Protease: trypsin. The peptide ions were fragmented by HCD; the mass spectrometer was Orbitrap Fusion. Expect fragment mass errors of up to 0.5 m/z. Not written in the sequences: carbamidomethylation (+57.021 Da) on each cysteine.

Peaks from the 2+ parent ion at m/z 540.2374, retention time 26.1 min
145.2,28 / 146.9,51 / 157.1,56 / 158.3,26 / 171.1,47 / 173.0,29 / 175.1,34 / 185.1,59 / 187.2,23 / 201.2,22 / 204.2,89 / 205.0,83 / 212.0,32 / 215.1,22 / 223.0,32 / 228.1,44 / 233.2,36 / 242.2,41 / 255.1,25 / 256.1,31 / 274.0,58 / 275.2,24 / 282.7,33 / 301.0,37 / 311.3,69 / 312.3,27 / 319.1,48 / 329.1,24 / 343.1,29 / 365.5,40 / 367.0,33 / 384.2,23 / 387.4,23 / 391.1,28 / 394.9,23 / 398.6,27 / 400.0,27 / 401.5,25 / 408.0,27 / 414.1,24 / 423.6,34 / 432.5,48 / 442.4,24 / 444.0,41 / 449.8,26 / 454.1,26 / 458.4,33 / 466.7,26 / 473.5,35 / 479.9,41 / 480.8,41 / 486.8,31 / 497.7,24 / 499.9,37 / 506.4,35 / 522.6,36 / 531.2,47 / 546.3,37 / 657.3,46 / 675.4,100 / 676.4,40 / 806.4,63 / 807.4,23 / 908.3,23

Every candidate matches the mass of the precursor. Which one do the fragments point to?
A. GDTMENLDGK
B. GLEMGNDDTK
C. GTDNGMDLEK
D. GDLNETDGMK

A, peptide GDTMENLDGK. Matching the b and y ions to the spectrum gives 10 for A, 3 for B, 3 for C and 5 for D.

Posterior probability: 0.99
Fragment matches: y1 (146.9) | y2 (204.2) | y3 (319.1) | y5 (546.3) | y6 (675.4) | y7 (806.4) | b2 (173.0) | b3 (274.0) | y2-NH3 (187.2) | b3-H2O (256.1) | a2 (145.2) | precursor-H2O^2+ (531.2) | y6 iso1 (676.4) | y7 iso1 (807.4)